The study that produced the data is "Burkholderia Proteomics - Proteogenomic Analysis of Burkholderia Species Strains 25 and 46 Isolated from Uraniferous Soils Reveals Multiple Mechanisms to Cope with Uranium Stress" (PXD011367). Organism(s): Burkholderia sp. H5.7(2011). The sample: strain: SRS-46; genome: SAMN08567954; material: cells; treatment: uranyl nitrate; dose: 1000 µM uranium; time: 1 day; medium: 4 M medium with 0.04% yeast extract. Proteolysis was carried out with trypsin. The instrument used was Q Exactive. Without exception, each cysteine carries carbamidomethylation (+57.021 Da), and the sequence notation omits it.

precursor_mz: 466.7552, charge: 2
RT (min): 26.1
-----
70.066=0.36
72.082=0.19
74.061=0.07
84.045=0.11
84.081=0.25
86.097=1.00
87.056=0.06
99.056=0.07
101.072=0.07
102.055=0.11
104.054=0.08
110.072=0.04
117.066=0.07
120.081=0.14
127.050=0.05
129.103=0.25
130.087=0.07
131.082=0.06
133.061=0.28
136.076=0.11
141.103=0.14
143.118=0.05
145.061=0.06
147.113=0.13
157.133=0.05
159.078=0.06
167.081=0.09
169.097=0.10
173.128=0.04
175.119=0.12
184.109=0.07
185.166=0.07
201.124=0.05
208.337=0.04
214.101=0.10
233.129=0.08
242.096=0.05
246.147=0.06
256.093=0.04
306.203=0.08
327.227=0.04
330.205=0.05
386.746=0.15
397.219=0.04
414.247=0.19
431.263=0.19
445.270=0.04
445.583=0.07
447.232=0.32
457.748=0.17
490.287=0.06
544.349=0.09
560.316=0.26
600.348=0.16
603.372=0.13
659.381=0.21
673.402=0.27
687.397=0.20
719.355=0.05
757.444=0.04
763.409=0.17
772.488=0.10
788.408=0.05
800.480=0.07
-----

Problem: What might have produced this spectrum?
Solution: QMLISNAR
Confidence: firm

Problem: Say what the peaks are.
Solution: 84.045 = Q-NH3 immonium | 86.097 = L/I immonium | 87.056 = N immonium | 101.072 = a1 | 104.054 = M immonium | 175.119 = y1 | 242.096 = b2-H2O | 447.232 = y4 | 457.748 = parent-H2O 2+ | 560.316 = y5 | 673.402 = y6

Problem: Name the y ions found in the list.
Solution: y1, y4, y5 and y6.

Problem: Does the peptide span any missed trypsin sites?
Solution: None were missed.

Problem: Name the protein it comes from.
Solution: ABC transporter (CO711_10350, A0ABN5CVY4, Burkholderia cepacia), residues 222 to 229 (other genes whose proteins hold it: 16).